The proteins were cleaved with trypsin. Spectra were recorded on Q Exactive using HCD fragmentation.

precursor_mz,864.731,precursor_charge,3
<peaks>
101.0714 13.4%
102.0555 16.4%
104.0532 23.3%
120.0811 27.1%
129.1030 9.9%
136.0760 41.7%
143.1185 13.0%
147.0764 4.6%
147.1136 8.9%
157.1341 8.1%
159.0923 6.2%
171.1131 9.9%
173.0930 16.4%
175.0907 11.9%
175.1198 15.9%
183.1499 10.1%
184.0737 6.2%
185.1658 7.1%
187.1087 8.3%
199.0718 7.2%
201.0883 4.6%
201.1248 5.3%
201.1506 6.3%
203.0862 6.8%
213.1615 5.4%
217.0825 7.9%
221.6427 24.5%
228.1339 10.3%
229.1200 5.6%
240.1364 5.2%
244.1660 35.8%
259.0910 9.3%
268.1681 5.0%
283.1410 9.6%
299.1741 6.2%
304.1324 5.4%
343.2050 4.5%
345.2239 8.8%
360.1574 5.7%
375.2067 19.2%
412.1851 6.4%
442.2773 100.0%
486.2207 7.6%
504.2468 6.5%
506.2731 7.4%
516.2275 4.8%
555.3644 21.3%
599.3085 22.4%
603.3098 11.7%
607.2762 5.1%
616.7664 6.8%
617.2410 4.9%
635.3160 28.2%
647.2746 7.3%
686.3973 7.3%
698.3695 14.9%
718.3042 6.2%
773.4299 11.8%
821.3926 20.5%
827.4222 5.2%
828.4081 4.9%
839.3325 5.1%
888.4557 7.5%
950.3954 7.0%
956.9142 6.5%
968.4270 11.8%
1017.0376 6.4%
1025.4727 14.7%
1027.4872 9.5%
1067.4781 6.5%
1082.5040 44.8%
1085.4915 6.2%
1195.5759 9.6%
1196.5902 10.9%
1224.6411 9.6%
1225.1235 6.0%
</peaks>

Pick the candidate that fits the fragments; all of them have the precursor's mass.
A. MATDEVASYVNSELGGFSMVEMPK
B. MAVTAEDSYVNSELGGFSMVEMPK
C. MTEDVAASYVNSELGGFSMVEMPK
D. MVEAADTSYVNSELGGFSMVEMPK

A, MATDEVASYVNSELGGFSMVEMPK. Per candidate, the matched b and y ions number 14 for A, 12 for B, 12 for C and 12 for D.

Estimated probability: 0.99
Peak assignments:
102.0555 imm E
104.0532 imm M
120.0811 imm F
129.1030 y1-H2O
136.0760 imm Y
147.1136 y1
175.0907 a2
203.0862 b2
228.1339 internal LGG
244.1660 y2
304.1324 b3
360.1574 internal MVE
375.2067 y3
504.2468 y4
603.3098 y5
647.2746 b6
718.3042 b7
821.3926 y7
950.3954 b9-H2O
1025.4727 y9
1067.4781 b10
1082.5040 y10
1195.5759 y11